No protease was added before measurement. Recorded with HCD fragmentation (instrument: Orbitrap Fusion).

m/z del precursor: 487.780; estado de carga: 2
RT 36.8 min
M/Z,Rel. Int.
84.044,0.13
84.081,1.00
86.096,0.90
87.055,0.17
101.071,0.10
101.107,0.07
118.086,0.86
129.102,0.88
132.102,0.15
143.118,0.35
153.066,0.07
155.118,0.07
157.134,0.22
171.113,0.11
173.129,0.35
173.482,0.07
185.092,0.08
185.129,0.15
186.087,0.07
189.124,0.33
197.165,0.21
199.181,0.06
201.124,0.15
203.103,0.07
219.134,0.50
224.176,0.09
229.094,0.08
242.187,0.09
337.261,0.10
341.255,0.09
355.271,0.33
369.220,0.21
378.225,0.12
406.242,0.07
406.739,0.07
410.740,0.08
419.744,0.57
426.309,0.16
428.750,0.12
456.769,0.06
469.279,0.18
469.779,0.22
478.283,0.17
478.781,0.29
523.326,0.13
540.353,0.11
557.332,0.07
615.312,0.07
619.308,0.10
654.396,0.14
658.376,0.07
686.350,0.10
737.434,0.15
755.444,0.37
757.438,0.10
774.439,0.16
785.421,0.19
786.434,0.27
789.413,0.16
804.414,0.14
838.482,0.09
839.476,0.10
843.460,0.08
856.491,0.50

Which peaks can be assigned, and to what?
84.044 imm(E-H2O), 84.081 imm(K-NH3), 86.096 imm(L/I), 101.071 imm(Q), 101.107 a1, 132.102 y1, 171.113 y2-H2O, 189.124 y2, 341.255 b3, 478.781 p-H2O^2, 557.332 b5, 658.376 b6, 786.434 b7, 843.460 b8

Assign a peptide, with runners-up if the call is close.
1. KVIESTQGL | almost certain
Probable second peptide in the scan: KLIANNTTV (2+, m/z 487.29): 118.086 y1, 219.134 y2, 242.187 b2, 355.271 b3, 426.309 b4, 540.353 b5, 619.308 y6, 654.396 b6, 755.444 b7, 856.491 b8